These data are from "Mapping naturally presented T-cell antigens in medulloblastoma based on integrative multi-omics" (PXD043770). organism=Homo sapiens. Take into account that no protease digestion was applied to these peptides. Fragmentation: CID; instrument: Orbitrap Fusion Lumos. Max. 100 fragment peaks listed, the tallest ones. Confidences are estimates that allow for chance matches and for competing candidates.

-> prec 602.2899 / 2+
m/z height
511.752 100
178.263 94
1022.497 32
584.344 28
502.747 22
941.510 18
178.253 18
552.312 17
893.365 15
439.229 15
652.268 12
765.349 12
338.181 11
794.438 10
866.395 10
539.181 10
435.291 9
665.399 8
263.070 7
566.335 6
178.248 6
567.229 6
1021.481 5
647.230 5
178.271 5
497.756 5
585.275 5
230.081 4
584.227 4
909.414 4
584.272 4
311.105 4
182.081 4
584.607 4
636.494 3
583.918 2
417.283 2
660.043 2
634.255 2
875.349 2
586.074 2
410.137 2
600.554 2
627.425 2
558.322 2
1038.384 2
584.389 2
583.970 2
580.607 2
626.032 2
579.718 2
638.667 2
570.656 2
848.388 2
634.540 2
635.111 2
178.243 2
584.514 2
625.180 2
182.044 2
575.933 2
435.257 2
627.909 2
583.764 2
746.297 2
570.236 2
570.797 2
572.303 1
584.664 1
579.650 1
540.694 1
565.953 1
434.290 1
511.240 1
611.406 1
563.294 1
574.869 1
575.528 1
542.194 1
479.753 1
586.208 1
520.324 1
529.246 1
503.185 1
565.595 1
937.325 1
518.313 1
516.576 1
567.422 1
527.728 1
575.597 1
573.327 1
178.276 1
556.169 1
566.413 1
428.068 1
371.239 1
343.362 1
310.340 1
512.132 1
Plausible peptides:
#1 DM[+15.9949]FEILTRY [99%]
Mods: oxidation on M2 | Monoisotopic mass: 1202.5642 Da | Error: +0.9 ppm | Bond coverage: 7 of 8 | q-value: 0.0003 | Protein: Myotubularin (MTM1, Q13496) | Residues: 132-140 | Protein's organism: Homo sapiens
Fragment ions: 182.081: y1 +Y | 338.181: y2 +R | 439.229: y3 +T | 552.312: y4 +L | 665.399: y5 +I | 794.438: y6 +E | 941.510: y7 +F | 263.070: b2 +DM[+15.9949] | 410.137: b3 +F | 539.181: b4 +E | 652.268: b5 +I | 765.349: b6 +L | 866.395: b7 +T | 1022.497: b8 +R | 511.752: b8++ | 634.255: b5-H2O | 848.388: b7-H2O | 502.747: b8-H2O++ | 371.239: LTR internal